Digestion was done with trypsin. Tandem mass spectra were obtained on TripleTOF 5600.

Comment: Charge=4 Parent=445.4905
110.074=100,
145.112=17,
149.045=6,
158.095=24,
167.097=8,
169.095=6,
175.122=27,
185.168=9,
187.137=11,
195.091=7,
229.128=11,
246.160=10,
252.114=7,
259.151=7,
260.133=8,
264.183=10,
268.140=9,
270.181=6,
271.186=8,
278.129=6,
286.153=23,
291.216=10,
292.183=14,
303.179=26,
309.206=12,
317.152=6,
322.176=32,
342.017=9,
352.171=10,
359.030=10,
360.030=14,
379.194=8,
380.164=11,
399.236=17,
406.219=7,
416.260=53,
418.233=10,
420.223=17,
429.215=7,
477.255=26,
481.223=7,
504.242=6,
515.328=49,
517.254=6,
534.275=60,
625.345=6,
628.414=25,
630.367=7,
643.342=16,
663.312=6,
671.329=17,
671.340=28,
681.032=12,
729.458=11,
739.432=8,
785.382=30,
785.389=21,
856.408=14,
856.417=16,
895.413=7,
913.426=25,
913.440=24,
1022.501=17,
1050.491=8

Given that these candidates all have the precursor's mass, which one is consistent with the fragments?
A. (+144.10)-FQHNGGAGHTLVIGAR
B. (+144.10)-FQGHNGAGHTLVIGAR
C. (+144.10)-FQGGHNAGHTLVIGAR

The answer is C.

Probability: 0.99
Fragment matches:
- y1, 175.122
- y2, 246.160
- y3, 303.179
- y4, 416.260
- y5, 515.328
- y6, 628.414
- y7, 729.458
- b1, 292.183
- b3, 477.255
- b4, 534.275
- b5, 671.340
- b6, 785.382
- b7, 856.417
- b8, 913.440
- b9, 1050.491
- y1-NH3, 158.095
- y2-NH3, 229.128
- y3-NH3, 286.153
- y4-NH3, 399.236
- y13-NH3++, 643.342
- b4-NH3, 517.254
- b8-H2O, 895.413
- a1, 264.183
- a9, 1022.501
- int VIG, 270.181
- imm(H), 110.074